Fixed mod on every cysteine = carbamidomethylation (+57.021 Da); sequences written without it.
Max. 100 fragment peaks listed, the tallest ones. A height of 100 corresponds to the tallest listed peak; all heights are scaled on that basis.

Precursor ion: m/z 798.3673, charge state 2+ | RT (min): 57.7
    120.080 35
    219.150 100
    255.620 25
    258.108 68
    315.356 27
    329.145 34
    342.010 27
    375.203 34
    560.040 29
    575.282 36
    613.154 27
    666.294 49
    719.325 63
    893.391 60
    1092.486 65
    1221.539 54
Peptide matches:
- FVQEAQSSPSDSSAR (prob. 0.90)
Mods: none
Elemental formula: C65H102N20O27
Share of listed intensity explained: 82%
Bonds covered: 5 of 14
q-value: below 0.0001
Neutral mass: 1594.720 Da
Order not shown by the fragments: F1-Q3, P9-R15
Fragment assignments: y7 = 719.325 | y9 = 893.391 | y11 = 1092.486 | y12 = 1221.539 | b3 = 375.203 | b5 = 575.282 | y13-H2O++ = 666.294 | a2 = 219.150 | int QE = 258.108 | int QEA = 329.145 | immonium F = 120.080

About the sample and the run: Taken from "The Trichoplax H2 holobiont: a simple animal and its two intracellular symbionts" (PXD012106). The specimen is from Trichoplax sp. H2. Experimental condition: material: whole animals. Peptides were produced with trypsin as the protease. Measured on Q Exactive (HCD).